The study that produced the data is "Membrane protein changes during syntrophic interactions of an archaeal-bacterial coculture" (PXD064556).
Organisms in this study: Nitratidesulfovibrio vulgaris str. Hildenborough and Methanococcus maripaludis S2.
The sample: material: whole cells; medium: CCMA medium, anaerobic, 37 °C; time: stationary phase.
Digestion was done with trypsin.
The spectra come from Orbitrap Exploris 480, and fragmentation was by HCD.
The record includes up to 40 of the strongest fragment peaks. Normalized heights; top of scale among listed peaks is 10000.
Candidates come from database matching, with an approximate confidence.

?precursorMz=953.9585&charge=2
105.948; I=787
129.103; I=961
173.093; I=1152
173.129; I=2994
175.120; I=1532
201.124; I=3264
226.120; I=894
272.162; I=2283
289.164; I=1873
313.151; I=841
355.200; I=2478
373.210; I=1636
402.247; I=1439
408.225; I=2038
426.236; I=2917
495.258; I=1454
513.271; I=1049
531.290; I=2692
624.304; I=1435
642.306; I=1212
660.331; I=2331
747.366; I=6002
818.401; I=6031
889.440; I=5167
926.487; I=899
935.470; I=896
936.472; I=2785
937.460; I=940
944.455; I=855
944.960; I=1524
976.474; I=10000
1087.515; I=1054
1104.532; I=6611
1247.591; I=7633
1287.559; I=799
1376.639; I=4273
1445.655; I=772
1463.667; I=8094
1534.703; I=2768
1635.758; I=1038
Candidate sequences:
#1 SIATASEE(me)QSAASEEINR	0.90
Precursor error: +5.7 ppm
Explained intensity: 87%
Bonds covered: 15 of 17
Order taken from the database: S1-I2, S6-E7
Identified fragments: 175.120 (y1) | 289.164 (y2) | 402.247 (y3) | 531.290 (y4) | 747.366 (y6) | 818.401 (y7) | 889.440 (y8) | 976.474 (y9) | 1104.532 (y10) | 624.304 (y11^2) | 1463.667 (y13) | 1534.703 (y14) | 1635.758 (y15) | 201.124 (b2) | 272.162 (b3) | 373.210 (b4) | 660.331 (b7) | 1247.591 (b13) | 1376.639 (b14) | 1087.515 (y10-17) | 1445.655 (y13-18) | 355.200 (b4-18) | 426.236 (b5-18) | 513.271 (b6-18) | 642.306 (b7-18) | 173.129 (a2) | 944.960 (prec-18^2) | 173.093 (internal AT)